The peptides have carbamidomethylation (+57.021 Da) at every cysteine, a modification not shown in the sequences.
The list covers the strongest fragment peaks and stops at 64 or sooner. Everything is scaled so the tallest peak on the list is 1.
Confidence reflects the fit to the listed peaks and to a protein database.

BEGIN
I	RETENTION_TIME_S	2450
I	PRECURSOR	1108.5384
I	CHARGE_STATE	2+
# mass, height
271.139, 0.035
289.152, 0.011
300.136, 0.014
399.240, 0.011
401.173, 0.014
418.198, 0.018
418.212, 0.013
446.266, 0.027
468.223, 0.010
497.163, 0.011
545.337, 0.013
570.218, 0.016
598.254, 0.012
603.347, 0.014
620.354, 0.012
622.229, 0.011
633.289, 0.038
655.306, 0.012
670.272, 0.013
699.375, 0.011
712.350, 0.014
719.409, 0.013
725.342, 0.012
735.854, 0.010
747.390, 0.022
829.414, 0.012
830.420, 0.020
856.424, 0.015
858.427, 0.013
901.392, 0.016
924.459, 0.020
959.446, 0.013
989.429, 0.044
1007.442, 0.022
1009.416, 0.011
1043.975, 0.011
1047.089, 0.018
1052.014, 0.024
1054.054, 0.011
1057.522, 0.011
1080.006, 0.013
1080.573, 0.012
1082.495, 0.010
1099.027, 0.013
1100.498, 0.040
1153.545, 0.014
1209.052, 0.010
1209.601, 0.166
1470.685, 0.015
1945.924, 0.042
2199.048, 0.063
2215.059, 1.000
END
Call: NGVFSQLTCPTSYESVALSR
Confidence: 0.90
PTMs: only the fixed ones
Elemental formula: C95H150N26O33S
Intensity explained: 21%
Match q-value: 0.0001
From protein: TonB-dependent receptor (CCNA_00573, A0A0H3C423)
Precursor neutral mass: 2215.062 Da
Ions assigned:
1209.60,y(11)
1945.92,y(17)
633.29,b(6)
271.14,b(3)
446.27,y(4)
1007.44,b(9)
830.42,b(8)-NH3
856.42,y(15) 2+
1470.69,y(13)
545.34,y(5)
418.21,b(4)
829.41,b(8)-H2O
735.85,y(13) 2+

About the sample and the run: The sample material stems from Caulobacter vibrioides NA1000. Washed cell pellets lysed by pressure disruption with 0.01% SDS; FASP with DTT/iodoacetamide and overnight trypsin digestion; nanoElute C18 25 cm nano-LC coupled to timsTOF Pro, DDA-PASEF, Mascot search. Conditions of this sample: strain: NA1000; material: whole cells. Proteins were digested with trypsin. The mass spectrometer used for acquisition was timsTOF Pro.